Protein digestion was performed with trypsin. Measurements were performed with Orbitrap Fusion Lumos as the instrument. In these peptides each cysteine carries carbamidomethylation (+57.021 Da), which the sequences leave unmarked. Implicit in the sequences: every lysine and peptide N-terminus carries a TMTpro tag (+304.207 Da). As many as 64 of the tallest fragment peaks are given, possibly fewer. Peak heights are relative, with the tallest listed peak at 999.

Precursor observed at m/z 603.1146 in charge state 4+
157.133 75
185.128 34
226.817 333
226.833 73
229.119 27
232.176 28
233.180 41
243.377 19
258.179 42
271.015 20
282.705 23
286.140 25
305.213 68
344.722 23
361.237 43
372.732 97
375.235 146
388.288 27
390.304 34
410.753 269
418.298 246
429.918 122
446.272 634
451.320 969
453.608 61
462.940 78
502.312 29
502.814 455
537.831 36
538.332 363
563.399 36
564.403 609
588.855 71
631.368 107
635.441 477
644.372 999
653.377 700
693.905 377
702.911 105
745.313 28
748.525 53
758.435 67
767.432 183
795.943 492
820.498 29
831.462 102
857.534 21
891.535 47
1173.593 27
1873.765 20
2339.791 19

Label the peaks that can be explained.
157.133 int. AL-CO; 185.128 int. AL; 229.119 int. VE; 282.705 y2²⁺; 286.140 int. VEG; 305.213 tag ion; 375.235 b4²⁺; 390.304 a1; 410.753 b5²⁺; 418.298 b1; 446.272 b6²⁺; 451.320 y1; 502.814 b7²⁺; 538.332 b8²⁺; 564.403 y2; 635.441 y3; 644.372 b10-H2O²⁺; 653.377 b10²⁺; 693.905 b11-H2O²⁺; 702.911 b11²⁺; 748.525 y4; 758.435 b12-H2O²⁺; 767.432 b12²⁺; 795.943 b13²⁺; 820.498 b5; 831.462 b14²⁺; 891.535 b6

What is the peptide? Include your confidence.
1) IPPHAALAETVEGAIAIK (very strong)

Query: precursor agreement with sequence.
From the calculated m/z, 603.1145, an error of +0.2 ppm follows.

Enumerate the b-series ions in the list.
b1, b4, b5, b6, b7, b8, b10, b11, b12, b13 and b14.